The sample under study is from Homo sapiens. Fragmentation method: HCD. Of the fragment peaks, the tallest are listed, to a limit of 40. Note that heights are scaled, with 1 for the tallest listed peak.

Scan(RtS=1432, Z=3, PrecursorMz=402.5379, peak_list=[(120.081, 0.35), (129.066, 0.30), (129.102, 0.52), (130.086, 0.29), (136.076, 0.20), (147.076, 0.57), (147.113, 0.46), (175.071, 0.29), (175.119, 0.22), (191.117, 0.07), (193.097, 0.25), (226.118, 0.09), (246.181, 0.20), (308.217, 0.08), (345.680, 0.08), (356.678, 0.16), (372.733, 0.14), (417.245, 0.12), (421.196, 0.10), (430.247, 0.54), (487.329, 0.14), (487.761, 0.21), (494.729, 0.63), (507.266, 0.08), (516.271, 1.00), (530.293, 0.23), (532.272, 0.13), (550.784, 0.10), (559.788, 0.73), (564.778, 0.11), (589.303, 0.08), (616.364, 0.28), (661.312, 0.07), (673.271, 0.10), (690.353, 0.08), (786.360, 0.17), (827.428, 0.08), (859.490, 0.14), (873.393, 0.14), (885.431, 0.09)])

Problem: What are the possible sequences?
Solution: SSGDDKEQLVK (0.99)

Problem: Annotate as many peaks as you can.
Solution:
y1-H2O+	129.102
y1-NH3+	130.086
a2+	147.076
y1+	147.113
b2+	175.071
y2+	246.181
y6++	372.733
y7++	430.247
y8++	487.761
y9-H2O++	507.266
y9++	516.271
y10-H2O++	550.784
y10++	559.788
y5+	616.364
y7+	859.490

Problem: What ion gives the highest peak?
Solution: m/z 516.271 is labelled y9++, which refers to the last 9 residues (GDDKEQLVK), charge 2+.

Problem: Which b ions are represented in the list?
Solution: b2.

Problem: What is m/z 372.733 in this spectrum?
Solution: m/z 372.733 = y6++; the last 6 residues (KEQLVK), charge 2+.

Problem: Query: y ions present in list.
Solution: y1, y2, y5, y6, y7, y8, y9 and y10.